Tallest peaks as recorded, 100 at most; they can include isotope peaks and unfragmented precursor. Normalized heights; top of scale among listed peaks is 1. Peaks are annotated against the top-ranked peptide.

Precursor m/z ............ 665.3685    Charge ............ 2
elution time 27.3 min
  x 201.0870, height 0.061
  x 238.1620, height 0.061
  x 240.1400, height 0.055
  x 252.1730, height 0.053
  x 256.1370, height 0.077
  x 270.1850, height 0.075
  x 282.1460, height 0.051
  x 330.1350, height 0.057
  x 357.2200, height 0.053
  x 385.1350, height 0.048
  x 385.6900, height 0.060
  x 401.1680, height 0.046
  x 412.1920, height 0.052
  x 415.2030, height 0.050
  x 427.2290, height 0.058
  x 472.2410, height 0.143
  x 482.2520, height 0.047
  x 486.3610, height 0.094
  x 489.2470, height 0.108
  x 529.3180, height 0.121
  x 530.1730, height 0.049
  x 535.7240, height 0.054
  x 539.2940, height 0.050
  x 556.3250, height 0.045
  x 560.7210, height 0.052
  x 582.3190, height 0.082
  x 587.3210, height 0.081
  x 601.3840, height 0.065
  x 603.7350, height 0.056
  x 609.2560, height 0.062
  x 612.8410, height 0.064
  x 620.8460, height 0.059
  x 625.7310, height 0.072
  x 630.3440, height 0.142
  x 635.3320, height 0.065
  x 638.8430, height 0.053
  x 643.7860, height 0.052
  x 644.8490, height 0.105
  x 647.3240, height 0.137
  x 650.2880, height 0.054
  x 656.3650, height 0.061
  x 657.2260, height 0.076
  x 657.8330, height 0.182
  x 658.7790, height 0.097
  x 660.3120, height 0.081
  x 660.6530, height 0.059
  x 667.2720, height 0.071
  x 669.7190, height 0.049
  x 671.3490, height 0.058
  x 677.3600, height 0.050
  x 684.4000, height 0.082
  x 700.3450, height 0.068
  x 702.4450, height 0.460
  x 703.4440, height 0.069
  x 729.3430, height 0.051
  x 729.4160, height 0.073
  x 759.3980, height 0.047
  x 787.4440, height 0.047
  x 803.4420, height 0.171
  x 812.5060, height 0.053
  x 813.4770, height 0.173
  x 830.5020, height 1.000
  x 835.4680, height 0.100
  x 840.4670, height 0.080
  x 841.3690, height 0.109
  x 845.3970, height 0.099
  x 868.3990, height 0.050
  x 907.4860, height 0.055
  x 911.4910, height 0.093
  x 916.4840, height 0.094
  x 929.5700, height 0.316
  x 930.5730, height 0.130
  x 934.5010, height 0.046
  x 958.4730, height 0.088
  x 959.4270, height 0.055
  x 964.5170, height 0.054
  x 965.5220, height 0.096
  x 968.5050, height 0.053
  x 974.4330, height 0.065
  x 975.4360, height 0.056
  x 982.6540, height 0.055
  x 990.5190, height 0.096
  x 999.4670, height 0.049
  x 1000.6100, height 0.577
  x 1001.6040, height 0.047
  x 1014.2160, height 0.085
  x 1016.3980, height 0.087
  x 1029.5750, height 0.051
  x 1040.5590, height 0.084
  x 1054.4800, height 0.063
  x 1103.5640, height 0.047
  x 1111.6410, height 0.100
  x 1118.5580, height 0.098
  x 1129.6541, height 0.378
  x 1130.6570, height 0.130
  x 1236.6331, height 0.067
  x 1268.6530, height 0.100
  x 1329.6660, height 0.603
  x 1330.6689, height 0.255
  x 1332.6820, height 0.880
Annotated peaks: [(486.3610, "y4"), (601.3840, "y5"), (702.4450, "y6"), (830.5020, "y7"), (929.5700, "y8"), (1000.6100, "y9"), (1129.6541, "y10"), (201.0870, "b2"), (330.1350, "b3"), (401.1680, "b4"), (729.3430, "b7"), (812.5060, "y7-H2O"), (813.4770, "y7-NH3"), (1111.6410, "y10-H2O"), (556.3250, "y10-H2O²⁺"), (620.8460, "y11-H2O²⁺"), (656.3650, "parent-H2O²⁺"), (703.4440, "y6 13C"), (930.5730, "y8 13C"), (1130.6570, "y10 13C")]
Possible sequences:
- AEEAVQTDILLK | confident, 99%
Explained intensity: 35%; Protein's organism: Phytophthora nicotianae

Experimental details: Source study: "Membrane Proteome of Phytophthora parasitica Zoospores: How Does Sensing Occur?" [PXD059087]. The sample was prepared from Phytophthora nicotianae. Experimental condition: material: zoospore flagella membrane fraction; time: zoospore stage; medium: V8 liquid medium, then 2% water agar for 7 days, zoospores released in water; extract: membrane-enriched (Mem-PER), SDS-PAGE gel band in-gel tryptic digest. Cleavage enzyme: trypsin. Data were collected on timsTOF Pro.